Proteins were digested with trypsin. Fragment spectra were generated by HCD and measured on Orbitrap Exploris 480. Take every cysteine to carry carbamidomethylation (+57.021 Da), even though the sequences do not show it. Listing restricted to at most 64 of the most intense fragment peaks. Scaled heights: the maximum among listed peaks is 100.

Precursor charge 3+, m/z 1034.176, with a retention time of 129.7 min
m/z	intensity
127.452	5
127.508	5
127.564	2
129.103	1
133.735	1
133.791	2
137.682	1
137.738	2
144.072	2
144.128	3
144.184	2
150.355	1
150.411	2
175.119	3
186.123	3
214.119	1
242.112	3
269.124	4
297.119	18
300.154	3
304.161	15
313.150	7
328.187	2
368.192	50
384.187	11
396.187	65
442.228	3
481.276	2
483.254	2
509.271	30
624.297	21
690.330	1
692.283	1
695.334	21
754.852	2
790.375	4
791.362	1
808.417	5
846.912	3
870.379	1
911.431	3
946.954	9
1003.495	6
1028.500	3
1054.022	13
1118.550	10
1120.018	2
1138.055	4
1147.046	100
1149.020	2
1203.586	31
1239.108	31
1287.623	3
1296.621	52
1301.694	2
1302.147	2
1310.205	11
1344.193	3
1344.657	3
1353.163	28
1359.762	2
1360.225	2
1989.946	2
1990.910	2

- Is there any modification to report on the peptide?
  Affirmative: cyclisation to pyroglutamate on the N-terminus.

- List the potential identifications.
  (pyro)-QAGGVLDAIGETIAEIAETTRVMVSGEDER
Probability: 99%

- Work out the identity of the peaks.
  175.119: y1
304.161: y2
692.283: y6
690.330: y12(2+)
754.852: y13(2+)
790.375: y14(2+)
846.912: y15(2+)
911.431: y16(2+)
946.954: y17(2+)
1003.495: y18(2+)
1054.022: y19(2+)
1118.550: y20(2+)
1147.046: y21(2+)
1203.586: y22(2+)
1239.108: y23(2+)
1296.621: y24(2+)
1353.163: y25(2+)
297.119: b4
396.187: b5
509.271: b6
624.297: b7
695.334: b8
808.417: b9
144.072: y2-NH3(2+)
1138.055: y21-H2O(2+)
1287.623: y24-H2O(2+)
1344.657: y25-NH3(2+)
269.124: a4
368.192: a5
481.276: a6
1028.500: precursor-NH3(3+)
214.119: int. GGV
300.154: int. LDA
328.187: int. VLD